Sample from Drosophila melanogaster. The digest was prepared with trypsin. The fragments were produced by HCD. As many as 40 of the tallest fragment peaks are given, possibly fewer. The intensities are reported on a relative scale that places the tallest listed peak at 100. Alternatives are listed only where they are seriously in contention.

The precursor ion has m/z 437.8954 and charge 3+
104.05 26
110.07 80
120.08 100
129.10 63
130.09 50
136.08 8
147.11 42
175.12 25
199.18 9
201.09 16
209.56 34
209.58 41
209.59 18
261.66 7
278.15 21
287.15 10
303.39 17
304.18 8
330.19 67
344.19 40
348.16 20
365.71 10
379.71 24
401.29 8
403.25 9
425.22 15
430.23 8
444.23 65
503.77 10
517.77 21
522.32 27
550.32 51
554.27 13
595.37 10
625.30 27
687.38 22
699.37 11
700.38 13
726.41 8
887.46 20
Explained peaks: 104.05 -> immonium M, 110.07 -> immonium H, 120.08 -> immonium F, 129.10 -> y1-H2O, 130.09 -> y1-NH3, 147.11 -> y1, 201.09 -> internal-AE, 278.15 -> y2, 287.15 -> b2-NH3, 304.18 -> b2, 344.19 -> b5²⁺, 348.16 -> internal-AEF, 379.71 -> b6²⁺, 403.25 -> b3, 425.22 -> y3, 444.23 -> b7²⁺, 517.77 -> b8²⁺, 522.32 -> a4, 550.32 -> b4, 554.27 -> y4, 625.30 -> y5, 687.38 -> b5, 887.46 -> b7
Best hit: FRVFHAEFMK - almost certain
Mass error: +3.8 ppm | Protein: alanine transaminase (Alat, Q9VYD9)